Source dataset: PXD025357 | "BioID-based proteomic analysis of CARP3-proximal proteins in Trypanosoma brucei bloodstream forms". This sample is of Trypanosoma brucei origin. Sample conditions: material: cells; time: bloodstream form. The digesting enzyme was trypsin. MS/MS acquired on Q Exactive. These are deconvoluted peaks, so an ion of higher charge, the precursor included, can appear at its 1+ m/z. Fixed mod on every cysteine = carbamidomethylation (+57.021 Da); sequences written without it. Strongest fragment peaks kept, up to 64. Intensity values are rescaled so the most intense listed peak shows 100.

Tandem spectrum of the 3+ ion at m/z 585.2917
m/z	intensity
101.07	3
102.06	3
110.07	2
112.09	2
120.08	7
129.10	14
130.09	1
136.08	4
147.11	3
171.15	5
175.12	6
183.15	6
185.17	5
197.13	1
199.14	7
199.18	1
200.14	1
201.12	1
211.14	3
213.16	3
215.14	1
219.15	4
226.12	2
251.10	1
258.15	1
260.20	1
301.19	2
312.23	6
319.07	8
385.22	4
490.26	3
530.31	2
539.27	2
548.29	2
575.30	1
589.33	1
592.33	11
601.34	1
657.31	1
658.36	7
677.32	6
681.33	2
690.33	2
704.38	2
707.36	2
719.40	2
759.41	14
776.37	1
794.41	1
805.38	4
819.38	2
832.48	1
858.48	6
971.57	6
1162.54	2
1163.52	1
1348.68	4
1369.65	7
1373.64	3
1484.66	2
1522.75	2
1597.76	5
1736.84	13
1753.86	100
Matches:
1. RIDYEQLEDFNRR	0.99
PTMs: none | Elemental formula: C75H116N24O25 | Monoisotopic mass: 1752.8543 Da | Precursor mass error: -0.6 ppm | Cleavages seen: 9 of 12 | Measured neutral mass: 1752.853 Da | Residues the ladder does not order: L7-E8, F10-R12
Fragment assignments: 1753.86 is parent; 592.33 is y4; 1369.65 is y10; 120.08 is imm F; 677.32 is b5; 175.12 is y1; 1597.76 is y12; 136.08 is imm Y; 385.22 is b3; 805.38 is b6; 102.06 is imm E; 101.07 is imm Q; 707.36 is y5; 690.33 is y5-NH3; 1162.54 is b9; 819.38 is y6-NH3; 548.29 is b4; 1484.66 is y11; 539.27 is y8^2; 112.09 is imm R-NH3; 575.30 is y4-NH3